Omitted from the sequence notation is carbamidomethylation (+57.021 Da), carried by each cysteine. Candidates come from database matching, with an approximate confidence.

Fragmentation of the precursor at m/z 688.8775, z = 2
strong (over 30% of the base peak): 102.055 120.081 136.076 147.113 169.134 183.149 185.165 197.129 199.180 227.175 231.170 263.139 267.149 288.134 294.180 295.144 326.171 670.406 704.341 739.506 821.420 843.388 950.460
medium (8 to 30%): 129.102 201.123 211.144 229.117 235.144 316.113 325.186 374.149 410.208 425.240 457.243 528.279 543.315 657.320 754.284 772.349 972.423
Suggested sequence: NPLFSYVEPVLV (80%)
Precursor neutral mass: 1375.740 Da
Marked peaks: Imm-F at 120.081, y(2) at 231.170, Imm-E at 102.055, b(8) at 950.460, VEP internal at 326.171, Imm-Y at 136.076, b(7) at 821.420, b(6)-18 at 704.341, b(3) at 325.186, VEPV internal at 425.240

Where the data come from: The protease here was trypsin. Note that fragmentation was by HCD.